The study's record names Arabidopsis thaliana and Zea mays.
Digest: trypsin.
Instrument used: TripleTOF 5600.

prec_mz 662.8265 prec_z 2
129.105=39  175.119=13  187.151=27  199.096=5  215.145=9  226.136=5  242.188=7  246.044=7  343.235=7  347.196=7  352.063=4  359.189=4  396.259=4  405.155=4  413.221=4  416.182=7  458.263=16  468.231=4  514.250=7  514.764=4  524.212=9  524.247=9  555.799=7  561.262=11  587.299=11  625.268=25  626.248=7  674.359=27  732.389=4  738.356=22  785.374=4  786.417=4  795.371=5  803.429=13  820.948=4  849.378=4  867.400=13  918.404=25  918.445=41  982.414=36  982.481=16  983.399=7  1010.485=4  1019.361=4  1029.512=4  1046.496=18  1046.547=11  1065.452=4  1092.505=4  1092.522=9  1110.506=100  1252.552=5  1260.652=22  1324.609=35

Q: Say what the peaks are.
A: 175.119 [y1 +R], 524.212 [y4 +SM(ox)D], 625.268 [y5 +T], 738.356 [y6 +L], 867.400 [y7 +E], 982.414 [y8 +D], 1110.506 [y9 +K], 215.145 [b2 +TL], 343.235 [b3 +K], 458.263 [b4 +D], 587.299 [b5 +E], 561.262 [y5-64], 674.359 [y6-64], 849.378 [y7-18], 1092.505 [y9-18], 187.151 [a2], 242.188 [internal LK]

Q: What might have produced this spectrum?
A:
1) TLKDELTSM(ox)DR (confident)

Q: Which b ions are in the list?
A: b2, b3, b4 and b5.